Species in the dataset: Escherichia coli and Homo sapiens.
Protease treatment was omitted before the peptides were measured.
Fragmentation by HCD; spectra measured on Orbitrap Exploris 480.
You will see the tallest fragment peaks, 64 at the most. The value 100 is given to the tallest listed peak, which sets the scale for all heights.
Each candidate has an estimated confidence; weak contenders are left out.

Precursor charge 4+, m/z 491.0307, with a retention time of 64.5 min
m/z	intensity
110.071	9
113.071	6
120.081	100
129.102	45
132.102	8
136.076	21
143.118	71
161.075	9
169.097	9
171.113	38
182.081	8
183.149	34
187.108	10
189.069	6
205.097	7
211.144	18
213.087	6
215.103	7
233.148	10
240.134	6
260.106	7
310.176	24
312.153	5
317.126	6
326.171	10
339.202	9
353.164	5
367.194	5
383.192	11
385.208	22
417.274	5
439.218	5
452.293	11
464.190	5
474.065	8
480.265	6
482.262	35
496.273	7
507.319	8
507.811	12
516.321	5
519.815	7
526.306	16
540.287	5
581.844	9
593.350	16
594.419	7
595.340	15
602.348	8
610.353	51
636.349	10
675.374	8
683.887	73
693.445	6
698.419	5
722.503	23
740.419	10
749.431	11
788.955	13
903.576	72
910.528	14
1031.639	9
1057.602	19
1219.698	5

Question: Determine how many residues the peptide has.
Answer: 17 residues long.

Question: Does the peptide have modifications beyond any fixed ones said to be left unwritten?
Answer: Negative.

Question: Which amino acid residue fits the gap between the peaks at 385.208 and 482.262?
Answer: The residue mass of proline (P) is 97.053, which matches the gap of 97.054.

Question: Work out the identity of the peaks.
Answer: 182.081 is y1+ +Y, 310.176 is y2+ +K, 693.445 is y5+ +RVK, 903.576 is y7+ +PI, 452.293 is y7++, 1031.639 is y8+ +Q, 516.321 is y8++, 581.844 is y9++ +M, 1219.698 is y10+ +G, 610.353 is y10++, 683.887 is y11++ +F, 788.955 is y13++ +PL, 526.306 is y13+++, 171.113 is b2+ +AV, 385.208 is b4+ +VD, 482.262 is b5+ +P, 595.340 is b6+ +L, 507.811 is y8-NH3++, 675.374 is y11-NH3++, 367.194 is b4-H2O+, 143.118 is a2+, 161.075 is int(GM-CO), 183.149 is int(PL-CO), 187.108 is int(VD-CO), 189.069 is int(GM), 205.097 is int(FG), 211.144 is int(PL), 213.087 is int(DP), 215.103 is int(VD), 260.106 is int(MQ), 312.153 is int(VDP), 317.126 is int(GMQ), 326.171 is int(DPL), 339.202 is int(QPI), 722.503 is int(PIRVKK), 120.081 is imm F, 136.076 is imm Y

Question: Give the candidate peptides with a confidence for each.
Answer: AVVDPLFGMQPIRVKKY [99%]

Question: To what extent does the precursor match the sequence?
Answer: m/z calculated: 491.0315. Resulting error: -1.6 ppm.

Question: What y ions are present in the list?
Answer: y1, y2, y5, y7, y8, y9, y10, y11 and y13.